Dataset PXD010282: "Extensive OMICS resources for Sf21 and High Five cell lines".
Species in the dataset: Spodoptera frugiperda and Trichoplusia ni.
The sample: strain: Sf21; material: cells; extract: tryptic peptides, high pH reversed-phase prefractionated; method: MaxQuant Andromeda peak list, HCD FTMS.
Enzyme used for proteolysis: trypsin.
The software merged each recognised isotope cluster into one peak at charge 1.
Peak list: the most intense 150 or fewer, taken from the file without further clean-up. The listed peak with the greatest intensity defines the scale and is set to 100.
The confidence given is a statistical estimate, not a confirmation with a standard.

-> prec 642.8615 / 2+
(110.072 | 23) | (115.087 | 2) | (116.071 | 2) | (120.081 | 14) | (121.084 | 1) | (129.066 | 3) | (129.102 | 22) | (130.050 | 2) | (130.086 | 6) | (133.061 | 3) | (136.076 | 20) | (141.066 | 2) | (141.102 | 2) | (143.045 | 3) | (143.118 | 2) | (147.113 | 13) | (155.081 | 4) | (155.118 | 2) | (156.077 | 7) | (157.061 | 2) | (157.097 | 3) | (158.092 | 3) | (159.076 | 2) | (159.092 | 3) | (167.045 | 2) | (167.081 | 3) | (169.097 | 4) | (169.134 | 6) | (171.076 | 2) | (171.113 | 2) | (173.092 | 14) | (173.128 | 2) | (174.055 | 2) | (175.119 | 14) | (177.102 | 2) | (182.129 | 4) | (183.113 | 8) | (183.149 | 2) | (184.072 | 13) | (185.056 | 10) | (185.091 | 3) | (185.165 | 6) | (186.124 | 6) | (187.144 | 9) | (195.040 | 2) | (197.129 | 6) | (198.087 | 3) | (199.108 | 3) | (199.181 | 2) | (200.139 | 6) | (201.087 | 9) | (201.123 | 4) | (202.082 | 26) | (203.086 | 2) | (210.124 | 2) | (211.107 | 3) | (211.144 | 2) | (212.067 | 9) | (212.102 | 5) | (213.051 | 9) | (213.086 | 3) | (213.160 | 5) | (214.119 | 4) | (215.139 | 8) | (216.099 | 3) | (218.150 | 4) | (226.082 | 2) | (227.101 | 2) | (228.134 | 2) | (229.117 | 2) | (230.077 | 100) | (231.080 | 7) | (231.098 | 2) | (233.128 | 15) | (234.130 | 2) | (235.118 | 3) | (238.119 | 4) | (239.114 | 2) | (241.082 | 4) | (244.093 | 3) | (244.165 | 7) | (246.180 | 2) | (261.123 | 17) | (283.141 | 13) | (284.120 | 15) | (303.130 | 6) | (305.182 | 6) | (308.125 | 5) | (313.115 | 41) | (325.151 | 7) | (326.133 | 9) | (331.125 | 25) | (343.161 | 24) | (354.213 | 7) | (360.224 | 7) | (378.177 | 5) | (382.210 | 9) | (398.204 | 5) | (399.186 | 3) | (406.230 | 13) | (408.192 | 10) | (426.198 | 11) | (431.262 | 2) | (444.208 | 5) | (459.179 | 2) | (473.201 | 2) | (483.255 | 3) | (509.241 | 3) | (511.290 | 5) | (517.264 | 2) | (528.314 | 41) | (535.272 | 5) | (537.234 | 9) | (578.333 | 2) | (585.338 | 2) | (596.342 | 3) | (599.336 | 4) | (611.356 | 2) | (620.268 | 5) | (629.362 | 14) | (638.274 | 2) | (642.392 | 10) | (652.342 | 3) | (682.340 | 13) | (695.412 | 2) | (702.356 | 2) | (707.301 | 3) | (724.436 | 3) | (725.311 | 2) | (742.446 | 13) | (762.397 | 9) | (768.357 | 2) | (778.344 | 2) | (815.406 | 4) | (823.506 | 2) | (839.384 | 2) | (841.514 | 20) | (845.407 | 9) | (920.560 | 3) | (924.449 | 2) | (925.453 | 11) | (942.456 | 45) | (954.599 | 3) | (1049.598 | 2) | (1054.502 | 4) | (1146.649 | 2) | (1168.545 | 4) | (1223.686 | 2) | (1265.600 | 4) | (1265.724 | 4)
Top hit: DNTIVLTPANVK
How sure: almost certain
Other candidates: none close
Modified residues: none
Elemental formula: C56H97N15O19
Backbone bonds with an ion: 10 of 11
Ion assignments:
147.11 → y1
246.18 → y2
360.22 → y3
431.26 → y4
528.31 → y5
629.36 → y6
742.45 → y7
841.51 → y8
954.60 → y9
230.08 → b2
331.13 → b3
444.21 → b4
129.10 → y1-H2O
130.09 → y1-NH3
511.29 → y5-NH3
611.36 → y6-H2O
724.44 → y7-H2O
823.51 → y8-H2O
212.07 → b2-H2O
213.05 → b2-NH3
313.12 → b3-H2O
426.20 → b4-H2O
202.08 → a2
303.13 → a3
283.14 → int. PAN
382.21 → int. PANV
203.09 → a2 M+1
231.08 → b2 M+1